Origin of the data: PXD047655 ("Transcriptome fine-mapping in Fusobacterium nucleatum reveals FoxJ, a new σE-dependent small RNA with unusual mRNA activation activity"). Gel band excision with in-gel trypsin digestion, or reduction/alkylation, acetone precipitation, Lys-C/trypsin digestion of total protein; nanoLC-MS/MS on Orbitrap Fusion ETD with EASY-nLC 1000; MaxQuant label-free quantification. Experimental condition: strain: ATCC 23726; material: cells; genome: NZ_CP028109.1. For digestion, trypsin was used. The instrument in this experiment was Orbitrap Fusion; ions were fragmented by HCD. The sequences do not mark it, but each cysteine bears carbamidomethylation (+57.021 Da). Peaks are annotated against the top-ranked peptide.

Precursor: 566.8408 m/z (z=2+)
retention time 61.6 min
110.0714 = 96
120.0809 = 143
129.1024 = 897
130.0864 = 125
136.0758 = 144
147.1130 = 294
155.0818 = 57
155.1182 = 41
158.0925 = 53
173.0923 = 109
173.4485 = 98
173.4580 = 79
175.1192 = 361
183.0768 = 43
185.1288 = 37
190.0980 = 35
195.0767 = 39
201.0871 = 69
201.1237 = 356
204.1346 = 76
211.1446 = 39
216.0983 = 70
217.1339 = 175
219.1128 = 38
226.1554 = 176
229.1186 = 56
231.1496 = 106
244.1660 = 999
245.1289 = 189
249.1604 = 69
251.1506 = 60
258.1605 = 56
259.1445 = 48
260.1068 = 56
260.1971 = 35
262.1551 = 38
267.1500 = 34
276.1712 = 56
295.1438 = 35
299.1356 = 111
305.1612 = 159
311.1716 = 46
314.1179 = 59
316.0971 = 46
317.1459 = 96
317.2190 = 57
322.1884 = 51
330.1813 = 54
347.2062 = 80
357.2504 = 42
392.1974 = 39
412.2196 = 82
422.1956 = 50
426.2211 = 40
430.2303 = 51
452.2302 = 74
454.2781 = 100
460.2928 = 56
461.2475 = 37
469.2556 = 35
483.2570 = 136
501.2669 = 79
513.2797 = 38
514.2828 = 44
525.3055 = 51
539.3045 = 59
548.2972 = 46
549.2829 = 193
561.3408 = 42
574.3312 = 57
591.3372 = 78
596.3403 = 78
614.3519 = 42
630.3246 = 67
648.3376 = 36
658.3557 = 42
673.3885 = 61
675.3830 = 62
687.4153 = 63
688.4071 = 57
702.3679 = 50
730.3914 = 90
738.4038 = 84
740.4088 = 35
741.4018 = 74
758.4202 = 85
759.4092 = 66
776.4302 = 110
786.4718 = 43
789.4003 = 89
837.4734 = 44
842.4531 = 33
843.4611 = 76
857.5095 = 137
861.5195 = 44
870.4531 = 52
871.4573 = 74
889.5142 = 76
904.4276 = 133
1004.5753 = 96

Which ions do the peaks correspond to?
mz,ion
147.11,y1 +K
244.17,y2 +P
357.25,y3 +I
673.39,y6 +TNT
786.47,y7 +L
857.51,y8 +A
1004.58,y9 +F
276.17,b2 +KF
347.21,b3 +A
460.29,b4 +L
561.34,b5 +T
675.38,b6 +N
776.43,b7 +T
889.51,b8 +I
129.10,y1-H2O
130.09,y1-NH3
226.16,y2-H2O
258.16,b2-H2O
259.14,b2-NH3
330.18,b3-NH3
658.36,b6-NH3
758.42,b7-H2O
759.41,b7-NH3
861.52,a8
299.14,TNT-H2O internal
317.15,TNT internal
430.23,LTNT internal
120.08,imm(F)

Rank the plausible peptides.
KFALTNTIPK
Certainty: 99%
Looks chimeric with: EAM(ox)QMGAEVFHHLGK (3+), giving b2 201.09, y2 204.13, y3 317.22, y4 454.28, y5 591.34, y6 738.40, y7 837.47